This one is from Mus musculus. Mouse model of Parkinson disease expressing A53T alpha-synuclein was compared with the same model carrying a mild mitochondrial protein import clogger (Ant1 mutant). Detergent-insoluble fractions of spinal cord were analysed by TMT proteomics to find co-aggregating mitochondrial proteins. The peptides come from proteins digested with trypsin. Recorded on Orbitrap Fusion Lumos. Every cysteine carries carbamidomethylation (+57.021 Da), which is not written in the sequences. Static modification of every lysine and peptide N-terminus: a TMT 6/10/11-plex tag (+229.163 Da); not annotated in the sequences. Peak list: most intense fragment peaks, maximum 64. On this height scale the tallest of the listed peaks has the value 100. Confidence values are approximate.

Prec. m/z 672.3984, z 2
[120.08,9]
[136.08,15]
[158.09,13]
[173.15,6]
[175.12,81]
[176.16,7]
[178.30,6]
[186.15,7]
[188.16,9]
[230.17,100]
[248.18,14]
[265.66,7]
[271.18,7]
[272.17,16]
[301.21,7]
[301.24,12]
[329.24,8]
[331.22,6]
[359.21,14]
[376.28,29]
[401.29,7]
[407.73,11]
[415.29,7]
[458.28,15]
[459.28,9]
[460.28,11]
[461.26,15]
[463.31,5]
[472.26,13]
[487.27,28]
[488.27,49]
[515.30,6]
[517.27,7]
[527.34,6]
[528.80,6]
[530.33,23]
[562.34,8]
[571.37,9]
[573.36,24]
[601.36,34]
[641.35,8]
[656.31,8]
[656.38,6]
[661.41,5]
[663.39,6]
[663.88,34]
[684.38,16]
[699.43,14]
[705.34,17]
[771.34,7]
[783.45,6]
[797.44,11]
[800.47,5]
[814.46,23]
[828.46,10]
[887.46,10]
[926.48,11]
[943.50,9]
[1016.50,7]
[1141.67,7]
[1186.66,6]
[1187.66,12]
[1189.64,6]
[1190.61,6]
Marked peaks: 175.12 (y1) | 401.29 (y3) | 530.33 (y4) | 301.21 (b1) | 814.46 (b5) | 407.73 (b5 2+) | 943.50 (b6) | 472.26 (b6 2+) | 528.80 (b7 2+) | 158.09 (y1-NH3) | 271.18 (y2-NH3) | 797.44 (b5-NH3) | 926.48 (b6-NH3) | 663.39 (prec-H2O 2+) | 663.88 (prec-NH3 2+) | 230.17 (intact tag)
Peptide: ARLEDELLR, 99%
PTMs: only the fixed ones; Calculated mass: 1342.7772 Da; Source protein: Synemin (Synm, Q70IV5); Protein positions: 249-257; Taxon: Mus musculus
Another precursor seems to contribute: VELQELNDR (2+), giving 458.28 (b2) | 517.27 (y4) | 571.37 (b3) | 699.43 (b4) | 828.46 (b5) | 887.46 (y7) | 1016.50 (y8)